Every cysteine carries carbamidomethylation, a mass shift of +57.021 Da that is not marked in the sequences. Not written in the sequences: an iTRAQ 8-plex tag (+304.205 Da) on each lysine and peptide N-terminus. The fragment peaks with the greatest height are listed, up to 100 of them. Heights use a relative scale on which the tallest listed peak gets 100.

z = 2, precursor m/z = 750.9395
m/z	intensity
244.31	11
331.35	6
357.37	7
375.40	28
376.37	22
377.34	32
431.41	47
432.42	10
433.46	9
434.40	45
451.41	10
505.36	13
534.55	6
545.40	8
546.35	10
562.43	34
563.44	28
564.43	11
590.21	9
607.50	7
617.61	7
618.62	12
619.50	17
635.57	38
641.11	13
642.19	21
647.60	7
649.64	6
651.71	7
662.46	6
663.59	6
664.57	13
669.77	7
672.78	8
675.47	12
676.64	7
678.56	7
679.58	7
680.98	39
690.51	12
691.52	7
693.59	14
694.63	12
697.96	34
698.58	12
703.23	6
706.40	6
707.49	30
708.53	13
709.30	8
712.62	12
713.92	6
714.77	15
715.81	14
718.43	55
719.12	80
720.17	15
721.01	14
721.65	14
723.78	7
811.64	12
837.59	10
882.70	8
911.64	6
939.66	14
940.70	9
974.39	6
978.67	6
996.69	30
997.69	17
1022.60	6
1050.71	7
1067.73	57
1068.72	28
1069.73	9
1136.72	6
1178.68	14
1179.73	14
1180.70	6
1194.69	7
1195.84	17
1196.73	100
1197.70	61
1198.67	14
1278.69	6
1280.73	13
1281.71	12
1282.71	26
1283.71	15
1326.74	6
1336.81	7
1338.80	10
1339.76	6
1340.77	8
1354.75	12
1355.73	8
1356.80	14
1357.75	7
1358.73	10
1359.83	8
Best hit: EAGGAFGKR (0.99)
PTMs: only the fixed ones
Error: -1.7 ppm
Intensity explained: 23%
Backbone bonds with an ion: 8 of 8
Measured neutral mass: 1499.864 Da
Order not shown by the fragments: none
Peak annotations: 434.40 is b1 | 505.36 is b2 | 545.40 is b3-NH3 | 562.43 is b3 | 607.50 is y2 | 619.50 is b4 | 647.60 is y3-NH3 | 662.46 is a5 | 664.57 is y3 | 690.51 is b5 | 691.52 is b5 M+1 | 811.64 is y4 | 837.59 is b6 | 882.70 is y5 | 939.66 is y6 | 940.70 is y6 M+1 | 978.67 is y7-H2O | 996.69 is y7 | 997.69 is y7 M+1 | 1050.71 is y8-NH3 | 1067.73 is y8 | 1068.72 is y8 M+1 | 1326.74 is b8

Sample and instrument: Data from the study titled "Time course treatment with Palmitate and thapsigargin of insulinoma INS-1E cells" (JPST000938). Sample origin: Rattus rattus. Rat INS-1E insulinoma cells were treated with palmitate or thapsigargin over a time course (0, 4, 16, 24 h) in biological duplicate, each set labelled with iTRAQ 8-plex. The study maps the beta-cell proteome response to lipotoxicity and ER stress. Sample details: material: INS-1E insulinoma cells; strain: INS-1E. Digestion was done with trypsin. Measured on LTQ Orbitrap Velos (CID). Fragment m/z values are accurate only to about 0.5.